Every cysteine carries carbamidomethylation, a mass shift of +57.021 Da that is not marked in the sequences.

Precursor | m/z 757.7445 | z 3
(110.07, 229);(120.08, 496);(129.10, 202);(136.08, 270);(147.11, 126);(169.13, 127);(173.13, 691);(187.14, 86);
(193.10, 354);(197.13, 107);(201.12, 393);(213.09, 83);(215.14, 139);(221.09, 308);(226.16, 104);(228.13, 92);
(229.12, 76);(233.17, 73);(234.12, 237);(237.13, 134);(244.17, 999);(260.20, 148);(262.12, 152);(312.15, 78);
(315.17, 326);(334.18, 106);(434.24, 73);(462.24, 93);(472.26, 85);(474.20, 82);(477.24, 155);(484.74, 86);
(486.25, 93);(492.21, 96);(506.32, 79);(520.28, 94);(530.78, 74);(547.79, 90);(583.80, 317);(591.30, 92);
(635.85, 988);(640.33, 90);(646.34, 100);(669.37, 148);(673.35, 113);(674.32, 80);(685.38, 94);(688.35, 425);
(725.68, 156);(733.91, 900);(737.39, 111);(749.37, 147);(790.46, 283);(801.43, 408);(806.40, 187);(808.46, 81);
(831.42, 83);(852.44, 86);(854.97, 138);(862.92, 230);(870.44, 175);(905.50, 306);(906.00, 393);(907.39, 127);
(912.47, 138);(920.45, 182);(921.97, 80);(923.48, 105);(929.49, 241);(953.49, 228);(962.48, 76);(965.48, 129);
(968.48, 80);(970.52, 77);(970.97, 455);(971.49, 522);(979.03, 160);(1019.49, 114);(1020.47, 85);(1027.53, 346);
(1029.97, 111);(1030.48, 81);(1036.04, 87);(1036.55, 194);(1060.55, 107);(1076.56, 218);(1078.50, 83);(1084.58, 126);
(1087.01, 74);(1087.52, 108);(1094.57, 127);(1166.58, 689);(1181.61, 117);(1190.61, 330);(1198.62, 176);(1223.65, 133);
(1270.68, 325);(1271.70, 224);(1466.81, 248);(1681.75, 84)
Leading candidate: SLNFTEIPVPLHDGHITGVPK
Chance of being right: 99%
Modified residues: none
Formula: C104H163N27O30
Share of listed intensity explained: 44%
Fragment annotation: y1 (147.11), y2 (244.17), y8 (808.46), y9 (923.48), y10 (1060.55), y10++ (530.78), y12 (1270.68), y12++ (635.85), y13++ (685.38), y14 (1466.81), y14++ (733.91), y15++ (790.46), y16++ (854.97), y17++ (905.50), y18++ (979.03), y19++ (1036.04), b2 (201.12), b3 (315.17), b4 (462.24), y1-H2O (129.10), y2-H2O (226.16), y18-NH3++ (970.52), y19-NH3++ (1027.53), b6-H2O (674.32), a2 (173.13), a4 (434.24), internal NFTE (492.21), H immonium (110.07), F immonium (120.08), y17++ iso1 (906.00), y19++ iso1 (1036.55)
Likely interfering peptide: AALHLYSNTLNFQISEVEPK (3+, m/z 758.73): b6 (669.37), y6 (688.35), y7 (801.43), y8 (929.49), b9 (971.49), y9 (1076.56), b10 (1084.58), y10 (1190.61), b11 (1198.62)

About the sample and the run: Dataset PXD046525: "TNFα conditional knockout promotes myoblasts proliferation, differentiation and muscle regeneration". Sample from Mus musculus. The sample: material: primary myoblasts; genotype: floxed control (Tnf flox); time: 2 days differentiation; extract: nuclear protein fraction. Digestion of the proteins employed trypsin. Tandem mass spectra were obtained on Orbitrap Exploris 480 by means of HCD fragmentation.